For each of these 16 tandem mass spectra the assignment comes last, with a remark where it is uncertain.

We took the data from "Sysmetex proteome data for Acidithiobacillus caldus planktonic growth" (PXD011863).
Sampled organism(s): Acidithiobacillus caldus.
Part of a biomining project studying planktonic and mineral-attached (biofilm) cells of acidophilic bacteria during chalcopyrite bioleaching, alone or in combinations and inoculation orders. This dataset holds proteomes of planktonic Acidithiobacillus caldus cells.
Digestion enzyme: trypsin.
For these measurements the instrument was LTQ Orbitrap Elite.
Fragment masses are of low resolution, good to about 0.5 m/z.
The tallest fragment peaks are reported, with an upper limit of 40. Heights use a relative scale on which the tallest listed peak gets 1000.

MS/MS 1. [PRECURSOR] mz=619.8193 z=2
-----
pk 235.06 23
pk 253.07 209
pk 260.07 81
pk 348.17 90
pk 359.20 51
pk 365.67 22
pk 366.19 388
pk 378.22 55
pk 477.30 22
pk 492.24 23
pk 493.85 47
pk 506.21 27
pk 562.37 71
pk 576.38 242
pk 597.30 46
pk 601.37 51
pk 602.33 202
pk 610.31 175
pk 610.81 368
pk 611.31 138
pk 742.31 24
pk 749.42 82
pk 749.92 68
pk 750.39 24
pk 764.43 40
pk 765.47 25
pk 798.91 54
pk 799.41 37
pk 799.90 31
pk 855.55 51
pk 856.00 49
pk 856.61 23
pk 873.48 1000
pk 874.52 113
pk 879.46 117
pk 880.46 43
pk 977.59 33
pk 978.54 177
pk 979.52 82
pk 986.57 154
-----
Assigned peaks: y3+ +LAR 359.20 | y9+ 873.48 | y10+ +L 986.57 | y10++ 493.85 | y11++ +H 562.37 | b2+ +DH 253.07 | b3+ +L 366.19 | y6-NH3+ 601.37 | y9-H2O+ 855.55 | b2-H2O+ 235.06 | b3-H2O+ 348.17 | p-H2O++ 610.81 | y9+ isotope 874.52
Peptide call: DHLPTGMAGLAR
Confidence: 0.90
Other candidates: none close
Molecular formula: C52H87N17O16S
Precursor mass error: +0.2 ppm
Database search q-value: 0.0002
Protein match: Ancillary SecYEG translocon subunit (BAE27_10200, A0A1E7YLM1)
Protein's organism: Acidithiobacillus caldus
Residues whose order the peaks leave open: P4-G9, L10-R12

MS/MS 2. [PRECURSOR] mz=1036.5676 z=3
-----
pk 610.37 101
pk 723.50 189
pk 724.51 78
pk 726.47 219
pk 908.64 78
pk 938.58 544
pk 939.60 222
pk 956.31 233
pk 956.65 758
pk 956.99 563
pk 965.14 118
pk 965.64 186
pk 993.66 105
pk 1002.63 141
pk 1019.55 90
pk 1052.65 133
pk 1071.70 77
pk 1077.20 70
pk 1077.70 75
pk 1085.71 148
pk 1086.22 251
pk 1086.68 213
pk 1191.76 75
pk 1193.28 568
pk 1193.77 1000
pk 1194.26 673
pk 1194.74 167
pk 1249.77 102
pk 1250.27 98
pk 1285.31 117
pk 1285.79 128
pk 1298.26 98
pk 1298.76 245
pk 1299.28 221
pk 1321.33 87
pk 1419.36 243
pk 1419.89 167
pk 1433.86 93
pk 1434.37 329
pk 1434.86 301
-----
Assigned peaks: y6+ 726.47 | y8+ +PD 938.58 | y9+ +N 1052.65 | y22++ 1193.28 | y23++ +L 1249.77 | y24++ +A 1285.31 | y27++ +PEA 1433.86 | y27+++ 956.65 | b7+ 610.37 | b8+ +L 723.50 | b24++ 1191.76 | a12+ 1077.70 | b8+ isotope 724.51 | y8+ isotope 939.60
Peptide call: GAIPEAALPTLAPRPVVFALANPDPEIDPR
Confidence: 0.60
Other candidates: none close

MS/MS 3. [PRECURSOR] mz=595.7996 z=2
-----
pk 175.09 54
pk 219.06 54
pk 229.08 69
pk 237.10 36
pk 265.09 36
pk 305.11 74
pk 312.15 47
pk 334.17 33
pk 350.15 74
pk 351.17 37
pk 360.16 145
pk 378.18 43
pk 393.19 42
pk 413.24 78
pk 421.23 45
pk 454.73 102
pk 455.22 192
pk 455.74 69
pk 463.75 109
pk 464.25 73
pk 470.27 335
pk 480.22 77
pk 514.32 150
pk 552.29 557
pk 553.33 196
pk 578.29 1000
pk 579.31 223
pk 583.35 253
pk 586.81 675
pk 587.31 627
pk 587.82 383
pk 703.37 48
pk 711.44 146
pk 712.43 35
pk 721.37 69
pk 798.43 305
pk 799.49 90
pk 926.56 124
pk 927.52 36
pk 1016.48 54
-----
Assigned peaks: y1+ +R 175.09 | y2+ +H 312.15 | y3+ +T 413.24 | y4+ +G 470.27 | y5+ +I 583.35 | y6+ +Q 711.44 | y7+ +S 798.43 | y8+ +Q 926.56 | y8++ 463.75 | y9++ +T 514.32 | b2+ +YT 265.09 | b3+ +Q 393.19 | b4+ +S 480.22 | b6+ +QI 721.37 | b9+ +GTH 1016.48 | y8-H2O++ 454.73 | b6-H2O+ 703.37 | a2+ 237.10 | p-H2O++ 586.81 | y6+ isotope 712.43 | y7+ isotope 799.49 | y8+ isotope 927.52
Peptide call: YTQSQIGTHR
Confidence: 0.99
Other candidates: none close
Molecular formula: C50H79N17O17
Precursor mass error: +0.6 ppm
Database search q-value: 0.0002
Protein match: NAD-dependent dehydratase (BAE27_09125, A0A1E7Z4M6)
Protein's organism: Acidithiobacillus caldus
Residues whose order the peaks leave open: none

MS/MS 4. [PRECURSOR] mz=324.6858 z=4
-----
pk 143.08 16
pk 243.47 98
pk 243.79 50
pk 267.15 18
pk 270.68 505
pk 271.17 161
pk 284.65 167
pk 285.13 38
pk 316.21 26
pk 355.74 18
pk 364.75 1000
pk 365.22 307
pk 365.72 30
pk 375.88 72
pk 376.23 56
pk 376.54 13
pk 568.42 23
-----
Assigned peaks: y5++ 316.21 | y6++ +P 364.75 | y9+++ +HFI 375.88 | b5+ 568.42 | b5++ 284.65 | y6+++ or y4-H2O++ 243.47
Peptide call: GIHFIPQRAEK
Confidence: 0.90
Other candidates: none close
Molecular formula: C59H94N18O15
Precursor mass error: -0.4 ppm
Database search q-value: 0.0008
Protein match: Sulfide-quinone reductase (BAE27_14210, A0A1E7YUC4)
Protein's organism: Acidithiobacillus caldus
Residues whose order the peaks leave open: G1-I2, H3-I5, Q7-K11

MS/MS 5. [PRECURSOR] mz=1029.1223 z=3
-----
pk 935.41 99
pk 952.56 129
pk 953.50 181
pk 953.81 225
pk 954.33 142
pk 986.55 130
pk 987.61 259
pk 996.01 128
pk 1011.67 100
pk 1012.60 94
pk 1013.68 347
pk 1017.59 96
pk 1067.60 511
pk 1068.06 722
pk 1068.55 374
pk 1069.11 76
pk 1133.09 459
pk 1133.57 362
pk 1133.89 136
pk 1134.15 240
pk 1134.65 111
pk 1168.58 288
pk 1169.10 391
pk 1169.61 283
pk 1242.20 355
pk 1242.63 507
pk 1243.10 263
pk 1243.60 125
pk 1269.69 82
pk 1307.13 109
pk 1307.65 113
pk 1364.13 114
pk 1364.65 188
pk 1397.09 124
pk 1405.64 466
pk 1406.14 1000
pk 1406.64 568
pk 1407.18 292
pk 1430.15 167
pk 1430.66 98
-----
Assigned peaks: y19++ 1067.60 | y20++ +M 1133.09 | y21++ +A 1168.58 | y22++ +F 1242.20 | y24++ +DE 1364.13 | b25++ 1405.64 | b8-NH3+ 935.41 | b18++ or y17-H2O++ 986.55
Peptide call: LNMDEFAMGSSNETSHYGAVRNPWDTR
Confidence: 0.90
Other candidates: none close
Molecular formula: C130H193N39O45S2
Precursor mass error: -0.1 ppm
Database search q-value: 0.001
Protein match: Glutamyl-tRNA(Gln) amidotransferase subunit A (gatA, A0A1E7YS49)
Protein's organism: Acidithiobacillus caldus
Residues whose order the peaks leave open: L1-M3, D4-E5, G9-D25, T26-R27

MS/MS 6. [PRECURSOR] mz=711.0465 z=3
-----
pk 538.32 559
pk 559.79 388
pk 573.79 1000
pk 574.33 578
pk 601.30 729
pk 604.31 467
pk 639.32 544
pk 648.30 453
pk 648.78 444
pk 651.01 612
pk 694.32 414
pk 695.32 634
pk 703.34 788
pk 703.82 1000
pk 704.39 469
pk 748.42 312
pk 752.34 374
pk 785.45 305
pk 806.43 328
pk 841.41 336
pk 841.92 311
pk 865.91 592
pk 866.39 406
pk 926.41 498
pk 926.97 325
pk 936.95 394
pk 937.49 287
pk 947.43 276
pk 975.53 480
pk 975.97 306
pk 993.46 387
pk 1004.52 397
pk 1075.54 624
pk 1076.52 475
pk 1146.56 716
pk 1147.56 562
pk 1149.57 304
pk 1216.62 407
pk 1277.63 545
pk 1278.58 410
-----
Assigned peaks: y13++ 648.30 | y15++ +LS 748.42 | y17++ +AD 841.41 | b17++ 865.91 | b19++ +AA 936.95 | b9+ or b20++ 993.46
Peptide call: IAEHADLSRTAAGHALDAALK
Confidence: 0.90
Other candidates: none close
Molecular formula: C91H151N29O30
Precursor mass error: -0.2 ppm
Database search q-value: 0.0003
Protein match: DNA-binding protein HU (BAE27_06535, A0A1E7YVE8)
Protein's organism: Acidithiobacillus caldus
Residues whose order the peaks leave open: I1-H4, A5-D6, L7-S8, R9-D17, L20-K21

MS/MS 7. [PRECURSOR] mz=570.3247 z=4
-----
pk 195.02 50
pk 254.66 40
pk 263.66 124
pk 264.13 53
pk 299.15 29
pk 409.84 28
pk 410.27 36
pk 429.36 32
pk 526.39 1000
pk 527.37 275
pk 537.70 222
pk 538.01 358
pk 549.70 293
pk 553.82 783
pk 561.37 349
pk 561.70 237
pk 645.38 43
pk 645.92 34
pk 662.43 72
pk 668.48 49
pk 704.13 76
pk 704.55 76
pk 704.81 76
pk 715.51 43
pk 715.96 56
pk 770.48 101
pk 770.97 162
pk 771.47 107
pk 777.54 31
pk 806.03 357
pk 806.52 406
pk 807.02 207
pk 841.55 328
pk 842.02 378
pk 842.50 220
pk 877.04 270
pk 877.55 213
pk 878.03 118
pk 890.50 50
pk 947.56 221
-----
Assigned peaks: y4+ 429.36 | y5+ +P 526.39 | y5++ 263.66 | y6++ +A 299.15 | y7+ +A 668.48 | y12++ 553.82 | y15++ +PAR 715.51 | y22+++ 704.13 | b16++ 770.48 | b17++ +A 806.03 | b17+++ 538.01 | b18++ +A 841.55 | b18+++ 561.37 | b19++ +A 877.04 | y10-NH3+ 890.50 | y5+ isotope 527.37
Peptide call: APSTRPAPAPARPTPAAAAPGKPK
Confidence: 0.90
Other candidates: none close
Molecular formula: C101H168N32O28
Precursor mass error: -0.4 ppm
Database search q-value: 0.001
Protein match: Translation initiation factor IF-2 (infB, A0A1E7YJR0)
Protein's organism: Acidithiobacillus caldus
Residues whose order the peaks leave open: A1-P2, S3-A9, P10-R12, P13-A16, G21-K24

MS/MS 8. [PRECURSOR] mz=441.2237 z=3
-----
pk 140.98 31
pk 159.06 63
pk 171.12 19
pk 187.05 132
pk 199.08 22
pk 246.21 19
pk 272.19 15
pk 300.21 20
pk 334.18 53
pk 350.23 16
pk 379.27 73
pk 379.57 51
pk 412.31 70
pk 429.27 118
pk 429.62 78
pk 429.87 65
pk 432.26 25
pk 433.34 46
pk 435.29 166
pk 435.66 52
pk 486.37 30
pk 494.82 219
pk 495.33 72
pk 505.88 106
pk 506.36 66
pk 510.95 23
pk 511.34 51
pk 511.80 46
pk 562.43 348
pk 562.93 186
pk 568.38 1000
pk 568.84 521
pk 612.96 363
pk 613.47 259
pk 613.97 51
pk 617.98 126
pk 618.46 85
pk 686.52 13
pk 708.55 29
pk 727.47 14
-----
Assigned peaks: y2+ +VK 246.21 | y8++ 429.27 | y9++ +M 494.82 | y10++ +F 568.38 | b2+ +GE 187.05 | b3+ +F 334.18 | a2+ 159.06 | p-H2O+++ 435.29
Peptide call: GEFMASAPREVK
Confidence: 0.90
Other candidates: none close
Molecular formula: C57H92N16O18S
Precursor mass error: -0.3 ppm
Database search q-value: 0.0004
Residues whose order the peaks leave open: G1-E2, A5-E10, V11-K12

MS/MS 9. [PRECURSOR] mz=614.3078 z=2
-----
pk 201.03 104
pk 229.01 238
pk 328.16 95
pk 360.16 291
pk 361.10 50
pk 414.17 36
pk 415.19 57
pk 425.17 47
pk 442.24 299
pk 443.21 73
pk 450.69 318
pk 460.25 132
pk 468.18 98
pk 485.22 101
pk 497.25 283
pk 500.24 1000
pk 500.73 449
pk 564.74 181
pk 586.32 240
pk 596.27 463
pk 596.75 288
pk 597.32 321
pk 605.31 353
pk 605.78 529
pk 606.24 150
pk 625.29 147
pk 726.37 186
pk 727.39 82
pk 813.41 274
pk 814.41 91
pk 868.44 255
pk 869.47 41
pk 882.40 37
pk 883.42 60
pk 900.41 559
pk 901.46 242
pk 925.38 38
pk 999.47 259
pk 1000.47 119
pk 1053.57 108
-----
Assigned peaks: y3+ +GQR 360.16 | y4+ +H 497.25 | y5+ +Q 625.29 | y6+ +T 726.37 | y7+ +S 813.41 | y8+ +S 900.41 | y8++ 450.69 | y9+ +V 999.47 | y9++ 500.24 | y10++ +E 564.74 | b2+ +VE 229.01 | b3+ +V 328.16 | b4+ +S 415.19 | b8+ 868.44 | b9+ +G 925.38 | b10+ +Q 1053.57 | y8-H2O+ 882.40 | y8-NH3+ 883.42 | a2+ 201.03 | p-H2O++ 605.78 | y3+ isotope 361.10 | y6+ isotope 727.39 | y7+ isotope 814.41 | b8+ isotope 869.47 | y8+ isotope 901.46 | y9+ isotope 1000.47
Peptide call: VEVSSTQHGQR
Confidence: 0.99
Other candidates: none close
Molecular formula: C49H82N18O19
Precursor mass error: +0.6 ppm
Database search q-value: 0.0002
Protein match: Carboxysome shell protein (BAE27_10680, A0A1E7YL28)
Protein's organism: Acidithiobacillus caldus
Residues whose order the peaks leave open: none

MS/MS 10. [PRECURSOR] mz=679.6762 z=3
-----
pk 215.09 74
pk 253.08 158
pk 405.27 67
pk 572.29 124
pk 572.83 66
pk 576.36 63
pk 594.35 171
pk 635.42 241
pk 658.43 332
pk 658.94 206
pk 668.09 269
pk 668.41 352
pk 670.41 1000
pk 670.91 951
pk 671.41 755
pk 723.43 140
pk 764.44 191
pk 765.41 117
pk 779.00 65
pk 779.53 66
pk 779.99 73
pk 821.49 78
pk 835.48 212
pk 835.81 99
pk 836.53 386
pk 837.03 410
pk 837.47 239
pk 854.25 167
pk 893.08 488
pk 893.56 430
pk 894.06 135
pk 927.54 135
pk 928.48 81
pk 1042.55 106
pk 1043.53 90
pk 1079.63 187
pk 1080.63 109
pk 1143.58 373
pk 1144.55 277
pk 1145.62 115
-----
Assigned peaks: y4+ 405.27 | y10+ 1079.63 | y12++ +VH 658.43 | y14++ +IQ 779.00 | y15++ +D 836.53 | y16++ +L 893.08 | b2+ +DH 253.08 | b5+ +LDI 594.35 | b7+ +QV 821.49 | b5-H2O+ 576.36 | y10+ isotope 1080.63
Peptide call: DHLDIQVHGNQVYISGNK
Confidence: 0.98
Other candidates: none close
Molecular formula: C88H137N27O29
Precursor mass error: -0.4 ppm
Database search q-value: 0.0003
Protein match: Heat-shock protein Hsp20 (BAE27_12030, A0A1E7YSW6)
Protein's organism: Acidithiobacillus caldus
Residues whose order the peaks leave open: D1-H2, G9-I14, S15-K18

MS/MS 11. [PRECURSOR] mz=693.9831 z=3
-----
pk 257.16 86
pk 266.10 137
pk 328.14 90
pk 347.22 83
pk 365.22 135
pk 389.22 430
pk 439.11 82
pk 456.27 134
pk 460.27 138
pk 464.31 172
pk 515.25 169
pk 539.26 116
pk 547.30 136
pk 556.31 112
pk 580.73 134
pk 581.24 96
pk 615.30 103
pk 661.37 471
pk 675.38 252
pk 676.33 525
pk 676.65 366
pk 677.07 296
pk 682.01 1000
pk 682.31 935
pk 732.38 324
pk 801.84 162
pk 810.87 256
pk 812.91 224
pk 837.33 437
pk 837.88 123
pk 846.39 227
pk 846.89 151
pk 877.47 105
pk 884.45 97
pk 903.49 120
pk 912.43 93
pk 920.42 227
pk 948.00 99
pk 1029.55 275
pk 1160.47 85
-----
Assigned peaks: y3+ +NQK 389.22 | y4+ +A 460.27 | y5+ +S 547.30 | y6+ +N 661.37 | y7+ +A 732.38 | y9+ +ST 920.42 | y16++ 812.91 | y18++ +AQ 912.43 | y19++ +A 948.00 | b3+ +ANA 257.16 | b4+ +A 328.14 | b5+ +Q 456.27 | b11+ 1029.55 | b12+ +M 1160.47 | b12++ 580.73 | b17++ 810.87 | b18++ +A 846.39 | b13-H2O++ 615.30 | b17-H2O++ 801.84 | b18-H2O++ 837.33 | b11++ or a6+ 515.25
Peptide call: ANAAQSTADQAMSTANSANQK
Confidence: 0.99
Other candidates: none close
Molecular formula: C80H134N28O35S
Precursor mass error: -0.6 ppm
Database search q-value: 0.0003
Protein match: Lipoprotein (BAE27_07900, A0A1E7YZ59)
Protein's organism: Acidithiobacillus caldus
Residues whose order the peaks leave open: A1-N2, S6-A11, S13-T14, N19-K21

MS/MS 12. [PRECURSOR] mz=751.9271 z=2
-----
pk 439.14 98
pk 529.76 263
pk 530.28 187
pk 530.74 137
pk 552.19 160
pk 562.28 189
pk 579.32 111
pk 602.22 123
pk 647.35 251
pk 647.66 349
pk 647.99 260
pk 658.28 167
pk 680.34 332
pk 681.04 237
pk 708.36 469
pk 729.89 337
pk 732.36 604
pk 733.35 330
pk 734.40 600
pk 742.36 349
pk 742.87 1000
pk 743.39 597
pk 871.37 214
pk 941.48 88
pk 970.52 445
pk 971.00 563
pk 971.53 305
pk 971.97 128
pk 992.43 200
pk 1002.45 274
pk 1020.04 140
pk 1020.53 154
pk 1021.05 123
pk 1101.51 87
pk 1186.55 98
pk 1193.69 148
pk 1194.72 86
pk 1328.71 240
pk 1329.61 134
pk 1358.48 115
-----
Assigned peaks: y6+ 562.28 | y8+ +GL 732.36 | b9+ 941.48 | b12+ +SSA 1186.55 | b14+ +AA 1328.71 | y9-NH3+ 871.37 | y10-NH3+ 1002.45 | y11-NH3+ 1101.51 | p-H2O++ 742.87 | y8+ isotope 733.35 | b14+ isotope 1329.61
Peptide call: VALTVMRGLSSAAAR
Confidence: 0.90
Other candidates: none close
Molecular formula: C63H115N21O19S
Precursor mass error: -0.2 ppm
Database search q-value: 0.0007
Protein match: Carboxysome shell protein (BAE27_10680, A0A1E7YL28)
Protein's organism: Acidithiobacillus caldus
Residues whose order the peaks leave open: V1-R7, G8-L9, S10-A12

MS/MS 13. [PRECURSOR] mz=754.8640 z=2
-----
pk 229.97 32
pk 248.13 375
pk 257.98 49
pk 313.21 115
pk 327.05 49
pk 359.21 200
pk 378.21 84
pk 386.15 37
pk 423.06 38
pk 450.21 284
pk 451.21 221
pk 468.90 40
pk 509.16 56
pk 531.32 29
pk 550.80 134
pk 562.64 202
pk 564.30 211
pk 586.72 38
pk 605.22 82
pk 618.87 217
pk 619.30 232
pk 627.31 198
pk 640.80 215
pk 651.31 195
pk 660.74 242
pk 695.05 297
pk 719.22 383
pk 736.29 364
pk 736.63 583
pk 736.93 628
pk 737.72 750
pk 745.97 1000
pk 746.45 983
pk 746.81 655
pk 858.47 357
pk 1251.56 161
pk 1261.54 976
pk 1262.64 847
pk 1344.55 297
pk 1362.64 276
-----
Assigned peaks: y2+ +TK 248.13 | y4+ +SD 450.21 | y5+ +N 564.30 | y6+ +S 651.31 | y11+ 1251.56 | b2+ +TR 257.98 | b3+ +T 359.21 | b7+ 858.47 | b11+ 1261.54 | b12+ +T 1362.64 | b12-H2O+ 1344.55 | p-H2O++ 745.97 | b11+ isotope 1262.64
Peptide call: TRTELQESNSDTK
Confidence: 0.99
Other candidates: none close
Molecular formula: C59H101N19O27
Precursor mass error: +1.3 ppm
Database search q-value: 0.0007
Protein match: DNA-directed RNA polymerase subunit beta' (rpoC, A0A1E7YXM4)
Protein's organism: Acidithiobacillus caldus
Residues whose order the peaks leave open: T1-R2, E4-E7, S10-D11

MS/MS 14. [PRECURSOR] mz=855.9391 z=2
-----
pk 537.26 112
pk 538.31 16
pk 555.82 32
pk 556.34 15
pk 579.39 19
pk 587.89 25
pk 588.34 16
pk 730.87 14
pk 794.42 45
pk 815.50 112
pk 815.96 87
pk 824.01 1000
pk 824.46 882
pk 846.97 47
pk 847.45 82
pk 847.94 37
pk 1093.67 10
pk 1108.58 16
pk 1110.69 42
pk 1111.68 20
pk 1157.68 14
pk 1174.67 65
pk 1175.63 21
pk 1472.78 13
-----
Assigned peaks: y10+ 1174.67 | y10++ 587.89 | b5+ 537.26 | b7+ +QE 794.42 | p-H2O++ 846.97 | b5+ isotope 538.31 | y10+ isotope 1175.63
Peptide call: VANHDQEM[+15.9949]GVAIVRR
Confidence: 0.60
Other candidates: none close

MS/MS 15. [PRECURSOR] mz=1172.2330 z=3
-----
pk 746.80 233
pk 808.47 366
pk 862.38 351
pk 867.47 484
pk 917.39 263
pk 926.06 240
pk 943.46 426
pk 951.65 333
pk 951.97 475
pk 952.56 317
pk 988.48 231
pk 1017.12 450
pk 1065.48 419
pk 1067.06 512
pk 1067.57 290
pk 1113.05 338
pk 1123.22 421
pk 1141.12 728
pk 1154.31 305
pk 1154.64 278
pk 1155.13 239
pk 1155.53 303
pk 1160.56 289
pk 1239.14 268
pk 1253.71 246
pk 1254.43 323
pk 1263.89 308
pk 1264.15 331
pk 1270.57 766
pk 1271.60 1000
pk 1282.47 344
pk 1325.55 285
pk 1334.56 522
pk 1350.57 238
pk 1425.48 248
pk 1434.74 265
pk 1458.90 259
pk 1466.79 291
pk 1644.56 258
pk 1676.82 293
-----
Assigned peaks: y12+ 1270.57 | y27++ 1425.48 | b9+ 867.47 | b19++ 951.97 | b20++ +M 1017.12 | b22++ +VL 1123.22 | b29-H2O++ 1458.90 | a11+ 1067.57
Peptide call: VSPLGNPAMPMPVPMPTLAMVLPGM[+15.9949]EGMATAMMK
Confidence: 0.25
Other candidates: VSPLGNPAMPMPVPMPTLAMVLPGMEGM[+15.9949]ATAMMK 0.15; VSPLGNPAMPMPVPMPTLAMVLPGMEGMATAM[+15.9949]MK 0.10; VSPLGNPAMPMPVPMPTLAMVLPGMEGMATAMM[+15.9949]K 0.10
Same sequence; the site is what is uncertain.

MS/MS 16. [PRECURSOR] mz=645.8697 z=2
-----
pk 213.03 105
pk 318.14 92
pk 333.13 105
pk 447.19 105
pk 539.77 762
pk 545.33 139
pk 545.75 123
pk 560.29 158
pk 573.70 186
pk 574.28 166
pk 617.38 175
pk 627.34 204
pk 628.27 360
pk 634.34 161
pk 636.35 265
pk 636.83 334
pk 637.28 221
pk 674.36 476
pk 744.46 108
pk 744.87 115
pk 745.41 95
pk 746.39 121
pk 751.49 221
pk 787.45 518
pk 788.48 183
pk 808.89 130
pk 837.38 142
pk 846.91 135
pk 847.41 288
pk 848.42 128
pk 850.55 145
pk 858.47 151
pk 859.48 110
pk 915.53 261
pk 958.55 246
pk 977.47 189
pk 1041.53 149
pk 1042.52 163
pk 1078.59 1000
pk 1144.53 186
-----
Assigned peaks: y3+ +GEK 333.13 | y5+ +IV 545.33 | y6+ +E 674.36 | y7+ +L 787.45 | y8+ +A 858.47 | y9+ +G 915.53 | y10+ +Y 1078.59 | y10++ 539.77 | b2+ +IV 213.03 | b6+ 617.38 | b7+ +E 746.39 | b9+ +IV 958.55 | b11+ +GE 1144.53 | p-H2O++ 636.83 | y7+ isotope 788.48
Peptide call: IVYGALEIVGEK
Confidence: 0.99
Other candidates: none close
Molecular formula: C60H99N13O18
Precursor mass error: +1.3 ppm
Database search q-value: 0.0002
Protein match: Small ribosomal subunit protein uS7 (rpsG, A0A1E7YQM9)
Protein's organism: Acidithiobacillus caldus
Residues whose order the peaks leave open: I1-V2, I8-V9, G10-E11